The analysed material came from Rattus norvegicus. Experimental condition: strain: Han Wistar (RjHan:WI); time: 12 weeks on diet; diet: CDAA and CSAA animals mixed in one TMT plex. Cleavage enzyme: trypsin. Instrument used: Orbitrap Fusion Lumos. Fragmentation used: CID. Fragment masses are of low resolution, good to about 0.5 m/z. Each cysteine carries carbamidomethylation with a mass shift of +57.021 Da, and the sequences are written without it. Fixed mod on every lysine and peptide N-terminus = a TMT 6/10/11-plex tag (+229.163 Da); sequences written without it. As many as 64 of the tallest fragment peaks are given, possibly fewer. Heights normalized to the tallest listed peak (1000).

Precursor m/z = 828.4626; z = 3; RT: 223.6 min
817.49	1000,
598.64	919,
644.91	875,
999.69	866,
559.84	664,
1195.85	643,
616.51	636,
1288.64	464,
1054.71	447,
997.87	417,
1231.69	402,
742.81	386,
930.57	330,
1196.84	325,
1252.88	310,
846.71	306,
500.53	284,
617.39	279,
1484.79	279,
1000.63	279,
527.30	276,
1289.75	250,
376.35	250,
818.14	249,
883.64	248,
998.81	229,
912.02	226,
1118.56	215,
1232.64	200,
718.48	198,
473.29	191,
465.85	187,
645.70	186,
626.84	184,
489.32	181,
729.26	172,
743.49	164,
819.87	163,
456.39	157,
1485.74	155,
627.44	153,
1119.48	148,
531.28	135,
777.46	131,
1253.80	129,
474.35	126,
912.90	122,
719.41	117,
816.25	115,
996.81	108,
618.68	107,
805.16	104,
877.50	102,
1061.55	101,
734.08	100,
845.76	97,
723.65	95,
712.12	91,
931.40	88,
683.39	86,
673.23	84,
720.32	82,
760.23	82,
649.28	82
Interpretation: SGCDPAIMGIGPVPAITGALK
Estimated probability: 99%
Theoretical neutral mass: 2482.3693 Da; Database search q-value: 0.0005; Protein's organism: Rattus norvegicus; Residues the ladder does not order: S1-D4, P5-A6, P12-V13, P14-I16, T17-A19
Annotation:
y1: 376.35
y2: 489.32
y8++: 500.53
b9++: 559.84
y10++: 598.64
b10++: 616.51
y11++: 626.84
b11++: 644.91
b4: 649.28
y12++: 683.39
y13++: 712.12
y5: 718.48
y5 iso1: 719.41
b13-H2O++: 734.08
b13++: 742.81
y14++: 777.46
b6: 817.49
b15-H2O++: 818.14
b16++: 883.64
b7: 930.57
b7 iso1: 931.40
b19++: 997.87
y8: 999.69
y8 iso1: 1000.63
b20++: 1054.71
b8: 1061.55
b9: 1118.56
b9 iso1: 1119.48
y10: 1195.85
y10 iso1: 1196.84
b10: 1231.69
b10 iso1: 1232.64
y11: 1252.88
y11 iso1: 1253.80
b11: 1288.64
b11 iso1: 1289.75
b13: 1484.79
b13 iso1: 1485.74